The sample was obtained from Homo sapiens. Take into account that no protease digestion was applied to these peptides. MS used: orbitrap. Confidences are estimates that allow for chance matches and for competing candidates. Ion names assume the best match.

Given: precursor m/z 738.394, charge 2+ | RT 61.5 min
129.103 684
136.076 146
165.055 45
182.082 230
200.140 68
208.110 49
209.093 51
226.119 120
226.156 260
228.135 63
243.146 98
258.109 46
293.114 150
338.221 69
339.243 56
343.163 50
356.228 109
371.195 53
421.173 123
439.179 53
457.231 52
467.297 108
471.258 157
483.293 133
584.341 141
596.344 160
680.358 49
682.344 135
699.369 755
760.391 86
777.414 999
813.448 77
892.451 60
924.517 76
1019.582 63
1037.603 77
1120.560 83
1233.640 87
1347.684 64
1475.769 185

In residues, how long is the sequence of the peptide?
Its length is 12 residues.

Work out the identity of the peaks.
777.414 = y6; 699.369 = b6; 226.156 = internal PK; 182.082 = y1; 1475.769 = precursor; 596.344 = internal PKLQE; 471.258 = b4; 293.114 = y2-H2O; 136.076 = imm(Y); 584.341 = b5; 682.344 = b6-NH3; 421.173 = y3-H2O; 226.119 = b2-NH3; 356.228 = b3; 467.297 = internal PKLQ; 243.146 = b2; 1233.640 = y10; 760.391 = y6-NH3; 1120.560 = y9; 1037.603 = b9; 924.517 = b8; 338.221 = b3-H2O; 200.140 = internal NL-CO; 1347.684 = y11; 228.135 = internal NL; 1019.582 = b9-H2O; 892.451 = y7; 371.195 = internal LQE; 439.179 = y3; 457.231 = internal LDID; 343.163 = internal NLD; 680.358 = y5; 258.109 = internal QE

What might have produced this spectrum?
KNLDIDPKLQEY
Conf.: confident, 99%

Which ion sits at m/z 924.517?
What appears at m/z 924.517 is b8, namely the first 8 residues (KNLDIDPK), charge 1+.